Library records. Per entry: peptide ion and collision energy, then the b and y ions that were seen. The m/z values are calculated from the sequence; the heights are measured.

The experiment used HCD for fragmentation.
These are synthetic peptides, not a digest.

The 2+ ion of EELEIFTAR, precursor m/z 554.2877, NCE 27
-----
175.1190   5 y1
246.1561   7 y2
247.6397   2 y4^2
259.0925   33 b2
304.1818   2 y5^2
347.2037   28 y3
372.1765   8 b3
425.2451   6 y7^2
494.2722   100 y4
501.2191   7 b4
607.3562   79 y5
614.3032   2 b5
736.3988   60 y6
849.4828   48 y7
978.5255   2 y8
-----

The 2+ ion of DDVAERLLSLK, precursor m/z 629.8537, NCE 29
-----
147.1128   57 y1
231.0612   13 b2
260.1969   26 y2
330.1296   16 b3
347.2289   33 y3
400.2009   3 b7^2
401.1667   4 b4
429.7740   2 y7^2
456.7429   3 b8^2
460.3130   5 y4
465.2926   9 y8^2
500.2589   5 b9^2
514.8268   100 y9^2
530.2093   3 b5
572.3402   45 y10^2
573.3970   4 y5
686.3104   6 b6
729.4981   10 y6
799.3945   7 b7
858.5407   10 y7
912.4785   29 b8
929.5778   25 y8
999.5106   32 b9
1028.6462   3 y9
1112.5946   38 b10
-----

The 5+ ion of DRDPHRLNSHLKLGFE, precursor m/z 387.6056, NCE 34
-----
148.0604   28 y1
272.1353   14 b2
295.1288   2 y2
297.1683   1 y5^2
387.1623   100 b3
410.2025   1 b10^3
445.7332   1 b7^2
447.8972   1 b11^3
484.2686   2 y12^3
490.5955   1 b12^3
502.7547   2 b8^2
528.2902   1 b13^3
546.2707   3 b9^2
547.2974   2 b14^3
593.3293   2 y5
614.8001   4 b10^2
671.3422   1 b11^2
-----

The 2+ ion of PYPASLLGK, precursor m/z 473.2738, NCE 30
-----
147.1128   2 y1
204.1343   6 y2
261.1234   24 b2
317.2183   8 y3
343.2158   25 y7^2
424.7475   2 y8^2
430.3024   3 y4
517.3344   8 y5
588.3715   7 y6
629.3293   1 b6
685.4243   100 y7
848.4876   8 y8
-----

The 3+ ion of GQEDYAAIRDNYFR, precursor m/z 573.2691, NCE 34
-----
175.1190   16 y1
186.0873   34 b2
315.1299   3 b3
322.1874   3 y2
430.1569   1 b4
435.7145   6 y6^2
485.2507   2 y3
492.2565   9 y7^2
527.7751   33 y8^2
563.2936   60 y9^2
599.2936   15 y4
644.8253   84 y10^2
702.3387   57 y11^2
714.3206   6 y5
766.8600   100 y12^2
772.3442   1 b13^2
870.4217   1 y6
-----

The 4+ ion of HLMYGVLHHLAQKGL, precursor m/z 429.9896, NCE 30
-----
132.1019   36 y1
189.1234   25 y2
251.1503   100 b2
315.2027   2 y6^2
317.2183   25 y3
339.5382   9 y9^3
372.5610   3 y10^3
382.1907   50 b3
383.7321   15 y7^2
391.5681   5 y11^3
445.2769   9 y4
452.2616   46 y8^2
476.2471   4 b8^2
508.8036   46 y9^2
516.3140   20 y5
544.7766   8 b9^2
545.2541   13 b4
558.3378   12 y10^2
586.8486   25 y11^2
602.2755   54 b5
629.3981   14 y6
668.3802   5 y12^2
701.3439   16 b6
766.4570   34 y7
814.4280   4 b7
903.5159   6 y8
951.4869   8 b8
-----

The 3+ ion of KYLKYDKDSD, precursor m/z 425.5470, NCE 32
-----
134.0448   58 y1
221.0768   28 y2
292.1656   12 b2
336.1038   4 y3
371.6481   5 y6^2
405.2496   30 b3
435.6956   54 y7^2
464.1987   55 y4
492.2376   30 y8^2
533.3446   6 b4
571.2980   3 b9^2
573.7693   46 y9^2
579.2256   94 y5
742.2890   100 y6
811.4349   5 b6
870.3840   68 y7
983.4680   12 y8
-----

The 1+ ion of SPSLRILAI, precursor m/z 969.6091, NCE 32
-----
132.1019   2 y1
185.0921   18 b2
272.1241   19 b3
385.2082   11 b4
541.3093   100 b5
585.4083   17 y5
654.3933   21 b6
698.4923   14 y6
767.4774   25 b7
785.5244   17 y7
838.5145   56 b8
882.5771   9 y8
-----

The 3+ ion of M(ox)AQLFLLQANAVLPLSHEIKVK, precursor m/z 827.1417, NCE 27
-----
147.1128   18 y1
219.0798   27 b2
347.1384   88 b3
460.2224   48 b4
525.8190   18 y9^2
607.2908   16 b5
720.3749   23 b6
759.9537   24 y14^2
823.9830   28 y15^2
880.5251   67 y16^2
937.0671   47 y17^2
1010.6013   100 y18^2
1050.6306   74 y9
1067.1433   60 y19^2
1131.1726   28 y20^2
1163.7147   30 y10
1262.7831   23 y11
-----